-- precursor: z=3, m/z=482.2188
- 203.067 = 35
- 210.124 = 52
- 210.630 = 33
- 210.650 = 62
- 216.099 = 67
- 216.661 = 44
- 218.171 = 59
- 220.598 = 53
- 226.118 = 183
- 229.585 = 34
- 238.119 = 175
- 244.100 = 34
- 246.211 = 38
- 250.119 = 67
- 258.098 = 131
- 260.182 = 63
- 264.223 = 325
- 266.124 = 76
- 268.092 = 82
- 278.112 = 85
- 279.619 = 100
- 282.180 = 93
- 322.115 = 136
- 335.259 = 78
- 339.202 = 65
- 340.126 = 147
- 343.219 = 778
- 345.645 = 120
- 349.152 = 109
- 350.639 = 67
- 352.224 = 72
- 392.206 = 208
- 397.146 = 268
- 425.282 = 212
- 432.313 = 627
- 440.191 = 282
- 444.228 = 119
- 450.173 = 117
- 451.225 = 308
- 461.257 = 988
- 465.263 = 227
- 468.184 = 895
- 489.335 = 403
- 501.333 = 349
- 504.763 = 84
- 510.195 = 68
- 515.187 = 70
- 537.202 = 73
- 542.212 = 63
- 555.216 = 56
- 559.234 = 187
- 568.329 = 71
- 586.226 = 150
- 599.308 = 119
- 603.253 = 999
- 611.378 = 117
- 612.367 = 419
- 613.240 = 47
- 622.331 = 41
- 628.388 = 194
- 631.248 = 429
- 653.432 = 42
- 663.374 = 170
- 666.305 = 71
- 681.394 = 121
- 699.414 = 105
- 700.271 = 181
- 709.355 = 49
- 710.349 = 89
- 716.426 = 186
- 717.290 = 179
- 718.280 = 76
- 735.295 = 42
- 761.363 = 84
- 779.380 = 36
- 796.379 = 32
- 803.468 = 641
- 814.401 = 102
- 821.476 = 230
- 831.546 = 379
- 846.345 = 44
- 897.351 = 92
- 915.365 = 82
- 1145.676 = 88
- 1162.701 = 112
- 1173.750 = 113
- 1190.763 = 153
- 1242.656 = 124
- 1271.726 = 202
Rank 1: SDHGAYSQS[+79.9663]PAIK[+4.0251]
ID confidence: high, 99%
Modifications: phosphorylation on S9 and a SILAC label on K13; Calculated monoisotopic mass: 1443.6333 Da; Error: +0.9 ppm; Backbone bonds with an ion: 10 of 12; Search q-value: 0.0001; Taxon: Homo sapiens; Measured neutral mass: 1443.635 Da; Stretches of unproven order: S1-D2, I12-K13
Fragment assignments: 203.067 (b2), 216.661 (y4++), 246.211 (y2-H2O), 264.223 (y2), 266.124 (internal-HGA), 282.180 (internal-PAI), 322.115 (b3-H2O), 335.259 (y3), 340.126 (b3), 350.639 (b7-H2O++), 397.146 (b4), 432.313 (y4), 440.191 (a5), 450.173 (b5-H2O), 468.184 (b5), 501.333 (y5-H3PO4), 599.308 (y5), 603.253 (a6), 613.240 (b6-H2O), 631.248 (b6), 700.271 (b7-H2O), 709.355 (y6-H2O), 710.349 (y6-NH3), 716.426 (y7-H3PO4), 718.280 (b7), 814.401 (y7), 846.345 (b8), 915.365 (b9-H3PO4)

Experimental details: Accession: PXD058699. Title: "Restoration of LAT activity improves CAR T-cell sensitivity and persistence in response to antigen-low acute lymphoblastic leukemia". This sample is of Homo sapiens origin. Enzyme: trypsin. Acquisition instrument: Q Exactive HF-X. Processing: isotope clusters collapsed and converted to charge 1; other peaks left as measured.